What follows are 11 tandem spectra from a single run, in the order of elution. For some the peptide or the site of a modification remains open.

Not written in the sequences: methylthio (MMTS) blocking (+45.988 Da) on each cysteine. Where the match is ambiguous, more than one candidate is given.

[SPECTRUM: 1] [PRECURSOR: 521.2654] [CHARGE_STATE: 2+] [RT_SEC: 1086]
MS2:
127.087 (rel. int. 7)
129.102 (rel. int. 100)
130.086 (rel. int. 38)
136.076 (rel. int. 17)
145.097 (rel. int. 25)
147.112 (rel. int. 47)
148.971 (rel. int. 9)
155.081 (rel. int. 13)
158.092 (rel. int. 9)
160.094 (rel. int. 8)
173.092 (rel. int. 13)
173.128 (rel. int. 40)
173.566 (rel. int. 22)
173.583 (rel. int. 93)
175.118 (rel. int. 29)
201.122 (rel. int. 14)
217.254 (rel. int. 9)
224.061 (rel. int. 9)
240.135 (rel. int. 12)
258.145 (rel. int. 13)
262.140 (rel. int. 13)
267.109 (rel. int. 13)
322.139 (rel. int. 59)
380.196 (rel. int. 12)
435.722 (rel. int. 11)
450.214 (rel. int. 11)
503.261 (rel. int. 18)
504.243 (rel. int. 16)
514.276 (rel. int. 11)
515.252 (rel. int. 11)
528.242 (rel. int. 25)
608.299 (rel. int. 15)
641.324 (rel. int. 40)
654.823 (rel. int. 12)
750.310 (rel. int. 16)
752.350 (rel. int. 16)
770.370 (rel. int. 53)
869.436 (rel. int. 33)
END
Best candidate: ATVELHEDK (confidence 0.99)
Source protein: [Pyruvate dehydrogenase (acetyl-transferring)] kinase isozyme 3, mitochondrial (Pdk3, Q922H2)
Annotated peaks: 147.112 is y1+, 262.140 is y2+, 528.242 is y4+, 641.324 is y5+, 770.370 is y6+, 869.436 is y7+, 173.092 is b2+, 129.102 is y1-H2O+, 130.086 is y1-NH3+, 752.350 is y6-H2O+, 155.081 is b2-H2O+, 145.097 is a2+

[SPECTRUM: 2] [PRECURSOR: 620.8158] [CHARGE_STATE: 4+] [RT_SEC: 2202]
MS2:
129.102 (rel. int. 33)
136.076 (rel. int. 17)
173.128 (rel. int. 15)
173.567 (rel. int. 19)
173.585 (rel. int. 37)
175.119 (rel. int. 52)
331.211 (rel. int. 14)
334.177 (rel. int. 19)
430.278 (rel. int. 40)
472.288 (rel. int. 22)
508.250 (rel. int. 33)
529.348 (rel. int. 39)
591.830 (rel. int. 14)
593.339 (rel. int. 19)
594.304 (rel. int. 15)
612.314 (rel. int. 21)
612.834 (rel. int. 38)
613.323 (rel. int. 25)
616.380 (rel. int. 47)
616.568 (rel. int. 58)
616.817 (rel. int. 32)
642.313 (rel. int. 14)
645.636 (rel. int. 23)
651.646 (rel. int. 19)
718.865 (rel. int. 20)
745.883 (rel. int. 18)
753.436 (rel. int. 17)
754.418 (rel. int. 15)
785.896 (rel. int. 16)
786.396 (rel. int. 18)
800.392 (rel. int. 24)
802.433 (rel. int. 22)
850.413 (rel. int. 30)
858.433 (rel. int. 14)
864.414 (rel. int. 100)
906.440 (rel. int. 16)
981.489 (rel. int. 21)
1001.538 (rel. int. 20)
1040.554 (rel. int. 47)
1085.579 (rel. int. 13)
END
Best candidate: RYYLSNQERPQYEHSVVVGR (confidence 0.90)
Source protein: SEC14-like protein 4 (Sec14l4, Q8R0F9)
Annotated peaks: 175.119 is y1+, 331.211 is y3+, 430.278 is y4+, 529.348 is y5+, 616.380 is y6+, 753.436 is y7+, 864.414 is b13++, 616.568 is p-NH3++++, 136.076 is immonium Y, 616.817 is p-NH3++++ isotope

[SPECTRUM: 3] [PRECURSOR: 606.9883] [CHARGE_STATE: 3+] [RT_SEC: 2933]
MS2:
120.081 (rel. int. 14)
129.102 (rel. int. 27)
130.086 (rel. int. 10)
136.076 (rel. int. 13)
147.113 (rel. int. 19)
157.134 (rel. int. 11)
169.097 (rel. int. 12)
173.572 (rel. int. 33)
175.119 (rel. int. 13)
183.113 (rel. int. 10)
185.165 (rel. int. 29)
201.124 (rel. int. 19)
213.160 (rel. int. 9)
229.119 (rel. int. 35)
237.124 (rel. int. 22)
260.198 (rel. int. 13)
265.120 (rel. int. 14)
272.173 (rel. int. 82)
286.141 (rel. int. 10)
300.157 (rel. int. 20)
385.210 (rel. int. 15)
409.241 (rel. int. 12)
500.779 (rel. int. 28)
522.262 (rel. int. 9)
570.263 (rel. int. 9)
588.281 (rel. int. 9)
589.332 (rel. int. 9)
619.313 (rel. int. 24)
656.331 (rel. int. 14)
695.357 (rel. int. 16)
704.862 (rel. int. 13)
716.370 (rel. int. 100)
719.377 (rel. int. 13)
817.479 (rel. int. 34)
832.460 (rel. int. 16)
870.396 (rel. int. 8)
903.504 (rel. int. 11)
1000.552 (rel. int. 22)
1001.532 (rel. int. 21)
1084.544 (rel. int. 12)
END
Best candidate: LDALQDTGMNHHLLLK (confidence 0.90)
Source protein: Nucleobindin-2 (Nucb2, P81117)
Annotated peaks: 147.113 is y1+, 260.198 is y2+, 229.119 is b2+, 300.157 is b3+, 656.331 is b6+, 129.102 is y1-H2O+, 130.086 is y1-NH3+, 695.357 is y12-NH3++, 201.124 is a2+

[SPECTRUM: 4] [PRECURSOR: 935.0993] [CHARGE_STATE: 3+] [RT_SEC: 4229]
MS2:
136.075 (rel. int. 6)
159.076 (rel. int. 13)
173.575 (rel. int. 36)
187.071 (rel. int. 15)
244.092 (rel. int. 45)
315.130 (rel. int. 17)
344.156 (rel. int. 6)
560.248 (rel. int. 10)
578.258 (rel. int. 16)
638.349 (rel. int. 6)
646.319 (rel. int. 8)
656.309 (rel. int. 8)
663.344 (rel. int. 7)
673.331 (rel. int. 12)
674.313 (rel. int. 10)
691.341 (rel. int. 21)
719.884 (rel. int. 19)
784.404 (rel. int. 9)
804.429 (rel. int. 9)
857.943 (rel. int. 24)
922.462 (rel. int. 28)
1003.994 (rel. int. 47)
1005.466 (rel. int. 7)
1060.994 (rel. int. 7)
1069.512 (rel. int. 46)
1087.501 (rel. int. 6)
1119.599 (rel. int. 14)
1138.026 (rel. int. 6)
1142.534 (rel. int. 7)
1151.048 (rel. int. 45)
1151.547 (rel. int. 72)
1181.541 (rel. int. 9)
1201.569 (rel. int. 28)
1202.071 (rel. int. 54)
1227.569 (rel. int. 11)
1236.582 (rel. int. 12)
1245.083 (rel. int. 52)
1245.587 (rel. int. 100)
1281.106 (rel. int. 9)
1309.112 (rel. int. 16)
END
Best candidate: DAGASTYMYEFEYRPSFVSAMRPK (confidence 0.99)
Source protein: Carboxylesterase 1D (Ces1d, Q8VCT4)
Annotated peaks: 1119.599 is y10+, 638.349 is y11++, 719.884 is y12++, 784.404 is y13++, 857.943 is y14++, 922.462 is y15++, 1003.994 is y16++, 1069.512 is y17++, 1151.048 is y18++, 1201.569 is y19++, 1245.083 is y20++, 1309.112 is y22++, 187.071 is b2+, 244.092 is b3+, 315.130 is b4+, 1060.994 is y17-NH3++, 1142.534 is y18-NH3++, 159.076 is a2+, 136.075 is immonium Y, 1151.547 is y18++ isotope, 1202.071 is y19++ isotope, 1245.587 is y20++ isotope

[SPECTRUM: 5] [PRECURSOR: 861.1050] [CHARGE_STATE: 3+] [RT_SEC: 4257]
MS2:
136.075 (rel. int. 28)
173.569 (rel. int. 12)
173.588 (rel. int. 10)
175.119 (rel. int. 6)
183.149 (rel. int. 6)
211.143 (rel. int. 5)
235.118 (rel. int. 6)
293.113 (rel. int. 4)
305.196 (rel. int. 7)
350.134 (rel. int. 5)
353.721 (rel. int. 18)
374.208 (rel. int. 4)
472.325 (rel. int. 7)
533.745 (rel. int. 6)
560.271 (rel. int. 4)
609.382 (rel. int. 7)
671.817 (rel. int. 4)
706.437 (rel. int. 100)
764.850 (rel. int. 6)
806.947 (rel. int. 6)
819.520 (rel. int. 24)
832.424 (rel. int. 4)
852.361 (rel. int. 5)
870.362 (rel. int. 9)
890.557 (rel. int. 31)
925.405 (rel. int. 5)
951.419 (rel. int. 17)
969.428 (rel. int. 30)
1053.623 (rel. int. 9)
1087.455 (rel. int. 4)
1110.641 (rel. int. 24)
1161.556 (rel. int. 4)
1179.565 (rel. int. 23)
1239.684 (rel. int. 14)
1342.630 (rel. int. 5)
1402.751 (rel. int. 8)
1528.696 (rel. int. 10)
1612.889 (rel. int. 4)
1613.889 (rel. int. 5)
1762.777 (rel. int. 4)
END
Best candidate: TLM(+15.99)TFCPRTLSTGGSDLHSILIR (confidence 0.60)
Annotated peaks: 175.119 is y1+, 1110.641 is y10+, 1528.696 is b14+, 764.850 is b14++

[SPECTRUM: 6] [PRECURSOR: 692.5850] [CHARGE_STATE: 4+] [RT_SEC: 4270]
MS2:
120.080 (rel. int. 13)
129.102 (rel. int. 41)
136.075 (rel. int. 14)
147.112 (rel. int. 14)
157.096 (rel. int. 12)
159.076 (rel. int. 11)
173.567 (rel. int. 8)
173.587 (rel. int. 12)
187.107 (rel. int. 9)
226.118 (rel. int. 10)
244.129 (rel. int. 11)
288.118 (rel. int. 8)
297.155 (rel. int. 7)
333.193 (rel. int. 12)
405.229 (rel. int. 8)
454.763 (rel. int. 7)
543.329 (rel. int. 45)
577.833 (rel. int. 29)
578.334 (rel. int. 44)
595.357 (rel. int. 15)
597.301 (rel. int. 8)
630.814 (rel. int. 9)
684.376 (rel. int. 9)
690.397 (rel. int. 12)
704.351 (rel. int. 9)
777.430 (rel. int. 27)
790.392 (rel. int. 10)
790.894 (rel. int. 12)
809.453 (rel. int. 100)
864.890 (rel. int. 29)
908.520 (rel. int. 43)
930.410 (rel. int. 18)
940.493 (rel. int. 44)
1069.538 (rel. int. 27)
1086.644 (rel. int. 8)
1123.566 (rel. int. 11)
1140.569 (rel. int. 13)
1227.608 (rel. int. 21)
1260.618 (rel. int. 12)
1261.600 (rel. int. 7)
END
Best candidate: LVRPEVDVMCTAFHDNEETFLKK (confidence 0.90)
Source protein: Albumin (ALB, P02768)
Annotated peaks: 147.112 is y1+, 1123.566 is y9+, 1260.618 is y10+, 630.814 is y10++, 704.351 is y11++, 790.392 is y13++, 864.890 is y14++, 930.410 is y15++, 595.357 is b5+, 809.453 is b7+, 405.229 is b7++, 908.520 is b8+, 454.763 is b8++, 129.102 is y1-H2O+, 578.334 is b5-NH3+, 120.080 is immonium F, 790.894 is y13++ isotope
Probable second peptide in the scan: GVSAEYSFPLWK [z=2] - 157.096 is b2+, 244.129 is b3+, 333.193 is y2+, 543.329 is y4+, 690.397 is y5+, 777.430 is y6+, 940.493 is y7+, 1069.538 is y8+, 1140.569 is y9+, 1227.608 is y10+

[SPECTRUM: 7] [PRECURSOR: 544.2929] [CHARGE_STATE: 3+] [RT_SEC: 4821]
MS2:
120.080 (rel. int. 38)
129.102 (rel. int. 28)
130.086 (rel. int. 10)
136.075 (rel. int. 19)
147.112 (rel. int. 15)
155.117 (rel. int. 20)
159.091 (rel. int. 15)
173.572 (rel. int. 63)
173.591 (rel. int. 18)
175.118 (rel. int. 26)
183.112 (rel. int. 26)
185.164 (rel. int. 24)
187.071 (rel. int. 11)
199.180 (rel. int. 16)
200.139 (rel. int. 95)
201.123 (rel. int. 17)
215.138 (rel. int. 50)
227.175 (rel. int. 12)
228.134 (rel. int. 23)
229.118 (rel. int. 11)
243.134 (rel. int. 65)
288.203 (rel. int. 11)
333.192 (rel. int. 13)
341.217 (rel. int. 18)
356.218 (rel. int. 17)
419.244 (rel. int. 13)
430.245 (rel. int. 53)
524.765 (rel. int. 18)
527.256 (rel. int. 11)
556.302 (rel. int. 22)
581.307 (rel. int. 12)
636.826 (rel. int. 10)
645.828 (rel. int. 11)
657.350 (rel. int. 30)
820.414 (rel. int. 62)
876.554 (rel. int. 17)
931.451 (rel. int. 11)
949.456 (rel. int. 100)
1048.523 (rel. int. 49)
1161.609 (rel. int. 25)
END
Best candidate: NLLELVEYTHMLR (confidence 0.99)
Source protein: V-type proton ATPase 116 kDa subunit a 2 (Atp6v0a2, P15920)
Annotated peaks: 175.118 is y1+, 288.203 is y2+, 419.244 is y3+, 556.302 is y4+, 657.350 is y5+, 820.414 is y6+, 949.456 is y7+, 1048.523 is y8+, 524.765 is y8++, 1161.609 is y9+, 581.307 is y9++, 645.828 is y10++, 228.134 is b2+, 341.217 is b3+, 931.451 is y7-H2O+, 636.826 is y10-H2O++, 200.139 is a2+, 199.180 is internal LL-CO, 201.123 is internal VE-CO, 215.138 is internal LE-CO, 227.175 is internal LL, 229.118 is internal VE, 243.134 is internal LE, 356.218 is internal LLE, 136.075 is immonium Y

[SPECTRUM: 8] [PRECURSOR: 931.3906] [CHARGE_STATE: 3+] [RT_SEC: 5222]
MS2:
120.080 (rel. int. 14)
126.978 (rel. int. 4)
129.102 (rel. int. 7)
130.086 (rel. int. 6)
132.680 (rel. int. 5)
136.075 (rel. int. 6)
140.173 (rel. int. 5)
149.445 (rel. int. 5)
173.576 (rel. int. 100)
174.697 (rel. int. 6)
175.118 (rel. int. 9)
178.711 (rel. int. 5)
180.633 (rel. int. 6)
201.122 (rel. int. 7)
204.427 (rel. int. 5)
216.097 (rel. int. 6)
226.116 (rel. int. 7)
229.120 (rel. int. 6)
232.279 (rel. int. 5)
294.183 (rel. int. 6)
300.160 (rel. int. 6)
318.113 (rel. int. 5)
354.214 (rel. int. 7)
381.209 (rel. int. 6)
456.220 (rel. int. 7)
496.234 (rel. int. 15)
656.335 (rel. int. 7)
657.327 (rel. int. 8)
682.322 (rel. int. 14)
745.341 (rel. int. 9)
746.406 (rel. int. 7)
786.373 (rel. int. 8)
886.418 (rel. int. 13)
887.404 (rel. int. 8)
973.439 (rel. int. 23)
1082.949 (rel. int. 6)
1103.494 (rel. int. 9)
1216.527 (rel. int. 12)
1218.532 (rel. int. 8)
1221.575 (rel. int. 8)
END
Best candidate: ADMANEDLLSDGTNENESGFWDSFK (confidence 0.90)
Source protein: UDP-glucose:glycoprotein glucosyltransferase 1 (Uggt1, Q6P5E4)
Annotated peaks: 294.183 is y2+, 381.209 is y3+, 496.234 is y4+, 682.322 is y5+, 886.418 is y7+, 1216.527 is y10+, 318.113 is b3+, 973.439 is b9+, 129.102 is y1-H2O+, 130.086 is y1-NH3+, 120.080 is immonium F

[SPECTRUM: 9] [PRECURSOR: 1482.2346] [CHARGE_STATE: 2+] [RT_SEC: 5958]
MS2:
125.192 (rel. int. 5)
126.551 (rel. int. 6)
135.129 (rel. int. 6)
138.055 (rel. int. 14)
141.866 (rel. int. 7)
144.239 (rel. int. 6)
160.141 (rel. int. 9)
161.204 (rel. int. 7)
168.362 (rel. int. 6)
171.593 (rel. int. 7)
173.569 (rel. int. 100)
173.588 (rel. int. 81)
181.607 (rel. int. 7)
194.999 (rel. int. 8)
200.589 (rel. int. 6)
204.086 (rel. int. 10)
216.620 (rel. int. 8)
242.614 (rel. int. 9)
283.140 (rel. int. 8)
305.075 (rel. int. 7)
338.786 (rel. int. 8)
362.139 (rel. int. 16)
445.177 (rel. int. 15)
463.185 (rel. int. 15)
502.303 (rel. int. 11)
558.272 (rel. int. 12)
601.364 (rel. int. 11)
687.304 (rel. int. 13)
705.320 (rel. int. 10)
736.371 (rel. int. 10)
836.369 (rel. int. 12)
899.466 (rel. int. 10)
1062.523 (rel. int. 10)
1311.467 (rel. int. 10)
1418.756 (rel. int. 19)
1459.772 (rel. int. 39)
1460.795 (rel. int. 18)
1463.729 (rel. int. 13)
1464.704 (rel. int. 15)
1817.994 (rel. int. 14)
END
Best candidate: M(+15.99)DVTIEPSEEPLFPADELYGIVGANLK (confidence 0.60)
Annotated peaks: 502.303 is y5+, 601.364 is y6+, 1459.772 is y14+, 362.139 is b3+, 463.185 is b4+, 705.320 is b6+, 445.177 is b4-H2O+, 687.304 is b6-H2O+

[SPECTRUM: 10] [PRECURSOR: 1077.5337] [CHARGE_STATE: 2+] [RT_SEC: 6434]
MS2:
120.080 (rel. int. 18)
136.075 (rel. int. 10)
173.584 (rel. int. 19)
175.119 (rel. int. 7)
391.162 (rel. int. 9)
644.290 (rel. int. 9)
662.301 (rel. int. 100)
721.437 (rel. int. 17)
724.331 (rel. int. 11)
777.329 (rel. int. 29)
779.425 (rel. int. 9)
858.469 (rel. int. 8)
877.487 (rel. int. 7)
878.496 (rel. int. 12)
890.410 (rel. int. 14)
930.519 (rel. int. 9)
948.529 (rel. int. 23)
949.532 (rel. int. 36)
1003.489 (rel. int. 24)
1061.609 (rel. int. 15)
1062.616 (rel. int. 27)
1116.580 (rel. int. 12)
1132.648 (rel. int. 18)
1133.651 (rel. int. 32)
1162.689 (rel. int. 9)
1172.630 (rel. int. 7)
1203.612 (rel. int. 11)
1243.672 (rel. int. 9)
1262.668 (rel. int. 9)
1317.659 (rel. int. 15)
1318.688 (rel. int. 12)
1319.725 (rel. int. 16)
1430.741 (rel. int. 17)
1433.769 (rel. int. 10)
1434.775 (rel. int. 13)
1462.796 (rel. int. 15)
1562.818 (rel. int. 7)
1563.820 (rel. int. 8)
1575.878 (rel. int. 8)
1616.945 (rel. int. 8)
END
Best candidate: GYFDQILNSILLDPSDDTK (confidence 0.90)
Source protein: Epiplakin (Eppk1, Q8R0W0)
Annotated peaks: 662.301 is y6+, 777.329 is y7+, 890.410 is y8+, 1003.489 is y9+, 1116.580 is y10+, 1203.612 is y11+, 1317.659 is y12+, 1430.741 is y13+, 724.331 is b6+, 644.290 is y6-H2O+, 391.162 is internal FDQ, 120.080 is immonium F, 136.075 is immonium Y

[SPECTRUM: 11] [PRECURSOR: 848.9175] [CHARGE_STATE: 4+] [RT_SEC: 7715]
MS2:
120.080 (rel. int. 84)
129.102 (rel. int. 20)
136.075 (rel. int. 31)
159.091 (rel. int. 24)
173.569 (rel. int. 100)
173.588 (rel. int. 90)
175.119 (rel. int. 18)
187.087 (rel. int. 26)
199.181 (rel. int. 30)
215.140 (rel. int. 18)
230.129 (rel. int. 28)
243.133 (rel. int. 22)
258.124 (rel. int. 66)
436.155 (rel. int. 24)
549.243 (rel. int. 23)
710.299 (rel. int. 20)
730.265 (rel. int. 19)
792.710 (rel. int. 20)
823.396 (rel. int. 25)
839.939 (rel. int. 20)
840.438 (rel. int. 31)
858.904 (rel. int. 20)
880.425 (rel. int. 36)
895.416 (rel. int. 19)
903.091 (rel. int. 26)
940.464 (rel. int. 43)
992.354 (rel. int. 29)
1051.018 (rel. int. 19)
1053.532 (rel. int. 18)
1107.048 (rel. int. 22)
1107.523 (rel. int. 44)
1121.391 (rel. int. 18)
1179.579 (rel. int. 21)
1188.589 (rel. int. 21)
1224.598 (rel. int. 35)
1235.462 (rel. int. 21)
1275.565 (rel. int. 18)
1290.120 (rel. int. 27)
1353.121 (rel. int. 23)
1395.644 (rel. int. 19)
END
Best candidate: AWFGLLEEAYNLVQHQVSEGLNALKEECR (confidence 0.90)
Source protein: Protein Niban 1 (Niban1, Q3UW53)
Annotated peaks: 175.119 is y1+, 710.299 is y5+, 823.396 is y6+, 1107.048 is y19++, 1188.589 is y20++, 792.710 is y20+++, 1353.121 is y23++, 258.124 is b2+, 1179.579 is y20-H2O++, 230.129 is a2+, 120.080 is immonium F, 136.075 is immonium Y, 159.091 is immonium W

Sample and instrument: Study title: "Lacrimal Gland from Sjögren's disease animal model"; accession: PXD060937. Sample origin: Mus musculus. Experimental condition: material: lacrimal gland; strain: BALB/c; health: healthy control; time: 38 weeks of age; extract: urea lysate, S-Trap tryptic digest. Protein cleavage by trypsin. Instrument = Orbitrap Fusion ETD; fragmentation = HCD.